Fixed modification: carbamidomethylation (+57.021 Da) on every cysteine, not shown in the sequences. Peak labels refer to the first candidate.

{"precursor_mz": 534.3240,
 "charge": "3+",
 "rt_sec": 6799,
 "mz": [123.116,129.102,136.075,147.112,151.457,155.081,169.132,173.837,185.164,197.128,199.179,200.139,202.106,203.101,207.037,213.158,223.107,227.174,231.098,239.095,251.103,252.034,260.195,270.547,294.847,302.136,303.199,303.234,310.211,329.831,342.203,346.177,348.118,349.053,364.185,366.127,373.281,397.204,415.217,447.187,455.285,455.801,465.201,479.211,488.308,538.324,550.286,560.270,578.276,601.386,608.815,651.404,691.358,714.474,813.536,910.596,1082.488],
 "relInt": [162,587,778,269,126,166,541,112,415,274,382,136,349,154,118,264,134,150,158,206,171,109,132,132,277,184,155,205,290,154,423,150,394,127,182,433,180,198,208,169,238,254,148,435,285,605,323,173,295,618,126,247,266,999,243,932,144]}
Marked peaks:
147.112  y1+ +K
260.195  y2+ +I
373.281  y3+ +I
488.308  y4+ +D
601.386  y5+ +L
714.474  y6+ +I
813.536  y7+ +V
910.596  y8+ +P
455.801  y8++
213.158  b2+ +IV
415.217  b4+ +DS
578.276  b5+ +Y
691.358  b6+ +L
129.102  y1-H2O+
397.204  b4-H2O+
560.270  b5-H2O+
185.164  a2+
550.286  a5+
169.132  internal PV-CO
197.128  internal PV
199.179  internal IL-CO
223.107  internal SY-CO
227.174  internal IL
251.103  internal SY
302.136  internal VDS
310.211  internal LPV
342.203  internal ILD
346.177  internal SYL-H2O
348.118  internal DSY-H2O
364.185  internal SYL
366.127  internal DSY
455.285  internal ILDI
479.211  internal DSYL
538.324  internal PVILD
651.404  internal PVILDI
136.075  Imm-Y
Peptide call: IVDSYLPVILDIIK (very high)
Monoisotopic mass: 1599.9487 Da
Explained intensity: 79%
Backbone bonds with an ion: 11 of 13
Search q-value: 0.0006
Protein match: Prosaposin (PSAP, P07602)
Location: 109-122
Observed mass: 1599.950 Da

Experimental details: Origin (species): Homo sapiens. Recorded for this sample: material: medulla oblongata; clinical group: normal. Digested with trypsin. Mass spectrometer Q Exactive HF, fragmentation HCD.